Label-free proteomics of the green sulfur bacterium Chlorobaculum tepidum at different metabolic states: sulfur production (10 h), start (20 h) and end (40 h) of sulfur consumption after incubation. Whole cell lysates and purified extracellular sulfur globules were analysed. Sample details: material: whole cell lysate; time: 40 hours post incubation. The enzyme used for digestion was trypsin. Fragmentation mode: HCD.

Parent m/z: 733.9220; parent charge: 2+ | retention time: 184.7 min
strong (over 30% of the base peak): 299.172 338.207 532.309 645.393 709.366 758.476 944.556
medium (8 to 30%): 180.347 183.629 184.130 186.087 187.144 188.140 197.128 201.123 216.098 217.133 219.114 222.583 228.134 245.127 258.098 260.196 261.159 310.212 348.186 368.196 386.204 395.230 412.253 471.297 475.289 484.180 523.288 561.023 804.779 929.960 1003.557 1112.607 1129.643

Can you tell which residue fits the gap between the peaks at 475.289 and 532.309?
The distance between the peaks is 57.020, which fits the residue mass of glycine (G), 57.021.

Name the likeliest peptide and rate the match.
(-17.03)-QIIGQWLLGNTLK - 99%

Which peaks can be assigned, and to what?
y8 944.556 | y7 758.476 | y5 532.309 | y6 645.393 | int. IGQ 299.172 | b3 338.207 | b6 709.366 | a2 197.128 | b5 523.288 | y10 1129.643 | int. GQ 186.087 | y10-NH3 1112.607 | y4 475.289 | a3 310.212 | int. IIGQ 412.253 | b4 395.230 | y2 260.196 | int. LGNT 386.204 | int. NT 216.098